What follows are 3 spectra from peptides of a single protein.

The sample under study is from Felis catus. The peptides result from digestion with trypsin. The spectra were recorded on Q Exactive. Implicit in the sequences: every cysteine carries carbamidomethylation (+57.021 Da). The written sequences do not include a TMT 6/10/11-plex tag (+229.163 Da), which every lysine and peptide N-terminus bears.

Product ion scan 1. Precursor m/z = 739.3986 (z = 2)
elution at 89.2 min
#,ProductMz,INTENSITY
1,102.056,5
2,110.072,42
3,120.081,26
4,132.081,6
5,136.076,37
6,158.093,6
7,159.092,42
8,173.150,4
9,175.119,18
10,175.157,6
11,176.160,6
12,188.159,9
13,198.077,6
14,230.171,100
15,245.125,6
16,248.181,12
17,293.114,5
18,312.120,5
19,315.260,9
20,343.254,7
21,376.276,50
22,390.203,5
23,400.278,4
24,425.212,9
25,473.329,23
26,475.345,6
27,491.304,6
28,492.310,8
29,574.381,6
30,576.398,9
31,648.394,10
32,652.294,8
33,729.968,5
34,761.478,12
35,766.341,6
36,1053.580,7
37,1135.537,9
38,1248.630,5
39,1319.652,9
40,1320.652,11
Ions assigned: 102.056 E immonium, 120.081 F immonium, 136.076 Y immonium, 158.093 y1-NH3, 175.119 y1, 230.171 cleaved tag, 245.125 y2-NH3, 315.260 a1, 343.254 b1, 400.278 b2, 425.212 y3, 473.329 a3, 648.394 b4, 761.478 b5, 1053.580 b7, 1135.537 y9
Candidates:
1. LGTFLYEYSR	confident, 99%

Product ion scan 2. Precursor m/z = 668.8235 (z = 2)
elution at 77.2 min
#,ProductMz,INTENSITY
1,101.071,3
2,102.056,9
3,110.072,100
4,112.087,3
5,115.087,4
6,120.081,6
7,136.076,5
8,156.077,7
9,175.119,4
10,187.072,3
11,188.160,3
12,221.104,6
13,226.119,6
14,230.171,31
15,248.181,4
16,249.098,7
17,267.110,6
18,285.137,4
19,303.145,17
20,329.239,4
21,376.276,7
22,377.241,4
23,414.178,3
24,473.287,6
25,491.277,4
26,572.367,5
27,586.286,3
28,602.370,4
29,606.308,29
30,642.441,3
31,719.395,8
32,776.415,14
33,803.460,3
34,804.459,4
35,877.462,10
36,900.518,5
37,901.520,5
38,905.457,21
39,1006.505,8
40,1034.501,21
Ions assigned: 102.056 E immonium, 110.072 H immonium, 120.081 F immonium, 187.072 int. GE, 230.171 cleaved tag, 249.098 int. EH-H2O, 267.110 int. EH, 285.137 y2-H2O, 303.145 y2, 377.241 b1, 414.178 y3-H2O, 491.277 b2, 586.286 b8²⁺, 606.308 b3, 719.395 b4, 776.415 b5, 877.462 a6, 905.457 b6, 1006.505 a7, 1034.501 b7
Candidates:
1. FNDLGEEHF	confident, 99%

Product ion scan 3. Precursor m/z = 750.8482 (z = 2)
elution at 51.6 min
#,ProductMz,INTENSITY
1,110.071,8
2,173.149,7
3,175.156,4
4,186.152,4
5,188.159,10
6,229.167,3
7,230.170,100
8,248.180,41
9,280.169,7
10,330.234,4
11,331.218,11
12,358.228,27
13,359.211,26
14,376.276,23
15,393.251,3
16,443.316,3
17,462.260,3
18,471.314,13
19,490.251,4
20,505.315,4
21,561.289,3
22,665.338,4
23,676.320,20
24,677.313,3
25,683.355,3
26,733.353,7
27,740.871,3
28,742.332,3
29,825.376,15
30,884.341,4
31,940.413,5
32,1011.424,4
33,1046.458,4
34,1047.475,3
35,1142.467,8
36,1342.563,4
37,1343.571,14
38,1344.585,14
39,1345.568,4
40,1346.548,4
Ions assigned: 230.170 cleaved tag, 331.218 a1, 359.211 b1, 376.276 y1, 462.260 a2, 490.251 b2, 505.315 y2, 561.289 b3, 665.338 y3, 676.320 b4, 742.332 parent-NH3²⁺, 825.376 y4, 940.413 y5, 1011.424 y6, 1142.467 y7
Candidates:
1. EMADCCEK	confident, 99%

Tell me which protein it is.
Albumin (ALB, P49064).

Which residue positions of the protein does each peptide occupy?
FNDLGEEHF (35-43), EMADCCEK (110-117), LGTFLYEYSR (351-360).

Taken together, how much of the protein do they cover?
Covered residues: 27/608 (4%).